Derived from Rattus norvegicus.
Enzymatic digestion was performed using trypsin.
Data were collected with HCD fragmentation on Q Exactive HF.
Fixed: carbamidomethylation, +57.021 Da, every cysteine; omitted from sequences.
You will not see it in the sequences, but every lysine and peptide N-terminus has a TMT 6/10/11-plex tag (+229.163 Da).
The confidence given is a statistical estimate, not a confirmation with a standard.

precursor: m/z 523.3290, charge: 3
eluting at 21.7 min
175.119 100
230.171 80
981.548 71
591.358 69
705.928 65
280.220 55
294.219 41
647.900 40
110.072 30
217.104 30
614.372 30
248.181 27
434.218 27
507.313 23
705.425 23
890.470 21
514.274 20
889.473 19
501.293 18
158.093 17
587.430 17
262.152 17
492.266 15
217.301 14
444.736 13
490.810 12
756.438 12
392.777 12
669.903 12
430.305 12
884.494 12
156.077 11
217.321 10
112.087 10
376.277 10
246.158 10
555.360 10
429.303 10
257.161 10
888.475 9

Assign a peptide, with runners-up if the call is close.
* KPGAGGSPALVR	99%

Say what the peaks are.
y1 175.119; y5 555.360; y8 756.438; y10 884.494; y11 981.548; b1 587.430; b1++ 294.219; b7++ 507.313; b9++ 591.358; b10++ 647.900; y1-NH3 158.093; y2-NH3 257.161; immonium R-NH3 112.087; tag ion 230.171

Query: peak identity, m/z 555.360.
m/z 555.360 represents y5, namely the last 5 residues (PALVR), charge 1+.

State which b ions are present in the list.
b1, b7, b9 and b10.